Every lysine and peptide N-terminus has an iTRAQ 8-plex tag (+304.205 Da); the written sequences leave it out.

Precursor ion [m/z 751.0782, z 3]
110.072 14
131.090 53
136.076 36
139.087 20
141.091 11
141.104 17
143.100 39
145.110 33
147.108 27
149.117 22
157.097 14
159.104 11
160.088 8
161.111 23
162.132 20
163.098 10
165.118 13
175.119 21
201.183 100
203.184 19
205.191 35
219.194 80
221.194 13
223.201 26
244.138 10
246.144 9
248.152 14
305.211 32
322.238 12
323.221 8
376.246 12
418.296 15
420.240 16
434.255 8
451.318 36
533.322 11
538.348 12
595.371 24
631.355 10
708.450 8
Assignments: 451.318: y1 +K, 538.348: y2 +S, 595.371: y3 +G, 708.450: y4 +L, 420.240: b1 +D, 305.211: intact tag
Peptide candidates: {"DREGFFTN[Deamidated]GLTLGSK": "more likely than not"}

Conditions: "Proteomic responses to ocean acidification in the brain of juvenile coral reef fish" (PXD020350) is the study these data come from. Organism(s): Acanthochromis polyacanthus. Whole brain proteins from AllPrep flow-through, acetone precipitated, urea lysis, trypsin digestion, Sep-Pak desalting, iTRAQ 8-plex labelling of pooled samples, SCX fractionation into 15 fractions, nanoLC-MS/MS on Q Exactive HF, positive mode, top-10 HCD, three technical replicates. Enzyme used for proteolysis: trypsin. Data were collected on Q Exactive HF.